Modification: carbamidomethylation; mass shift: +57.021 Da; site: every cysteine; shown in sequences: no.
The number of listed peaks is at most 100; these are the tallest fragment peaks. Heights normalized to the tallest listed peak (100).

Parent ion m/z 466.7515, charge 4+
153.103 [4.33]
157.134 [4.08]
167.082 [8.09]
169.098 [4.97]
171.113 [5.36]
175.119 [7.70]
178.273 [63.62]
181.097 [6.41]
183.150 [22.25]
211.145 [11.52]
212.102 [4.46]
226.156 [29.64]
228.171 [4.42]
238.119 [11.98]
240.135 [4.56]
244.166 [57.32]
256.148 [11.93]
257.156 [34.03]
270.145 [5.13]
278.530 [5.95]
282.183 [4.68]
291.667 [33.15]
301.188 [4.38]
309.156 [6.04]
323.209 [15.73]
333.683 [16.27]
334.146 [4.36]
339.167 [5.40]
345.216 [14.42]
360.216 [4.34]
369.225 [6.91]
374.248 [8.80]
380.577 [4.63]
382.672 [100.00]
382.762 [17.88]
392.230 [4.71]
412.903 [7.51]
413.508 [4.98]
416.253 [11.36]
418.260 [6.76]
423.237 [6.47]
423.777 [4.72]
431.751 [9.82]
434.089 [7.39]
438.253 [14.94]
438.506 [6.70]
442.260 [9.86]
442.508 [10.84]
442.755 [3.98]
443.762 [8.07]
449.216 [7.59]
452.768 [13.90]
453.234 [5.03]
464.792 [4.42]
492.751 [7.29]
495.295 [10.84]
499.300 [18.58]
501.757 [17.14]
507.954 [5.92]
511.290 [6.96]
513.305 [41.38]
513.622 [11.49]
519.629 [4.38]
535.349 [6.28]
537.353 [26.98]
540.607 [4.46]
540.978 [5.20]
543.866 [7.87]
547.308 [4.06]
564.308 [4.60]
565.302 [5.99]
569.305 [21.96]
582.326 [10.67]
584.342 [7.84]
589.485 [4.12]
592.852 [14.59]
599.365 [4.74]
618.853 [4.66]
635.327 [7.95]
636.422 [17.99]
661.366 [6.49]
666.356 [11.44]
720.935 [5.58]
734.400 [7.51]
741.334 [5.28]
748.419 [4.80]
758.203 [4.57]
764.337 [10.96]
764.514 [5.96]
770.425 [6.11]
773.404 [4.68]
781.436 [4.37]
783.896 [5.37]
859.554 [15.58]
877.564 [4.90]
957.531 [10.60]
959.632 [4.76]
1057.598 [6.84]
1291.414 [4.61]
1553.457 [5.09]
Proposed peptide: KVAIIRT(ph)PPKS(ph)PATPK (0.99)
Modified residues: phosphorylation on T7 and phosphorylation on S11 | Molecular formula: C78H140N22O26P2 | Intensity explained: 38% | Bond coverage: 8 of 15
Peak annotations:
  211.145 b2-NH3
  226.156 y2-H2O
  228.171 b2
  244.166 y2
  257.156 y5^2
  270.145 int PAT
  282.183 b3-NH3
  291.667 y6-H3PO4^2
  323.209 int PPK
  345.216 y3
  382.762 b7-H3PO4^2
  416.253 y4
  423.237 b7-NH3^2
  431.751 b7^2
  442.260 p-H3PO4^4
  442.508 p-H3PO4^4 iso1
  442.755 p-H3PO4^4 iso2
  452.768 y9-H3PO4^2
  453.234 y8^2
  492.751 y9-H2O^2
  495.295 y5-H2O
  501.757 y9^2
  513.305 y5
  543.866 b10-H3PO4^2
  582.326 y6-H3PO4
  584.342 b10-NH3^2
  592.852 b10^2
  764.514 b7-H3PO4

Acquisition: Species listed for the study: Saccharomyces cerevisiae and Homo sapiens. Experimental condition: extract: phosphopeptides (Fe(III)-IMAC enrichment). What were the spectra measured on? Orbitrap Fusion Lumos.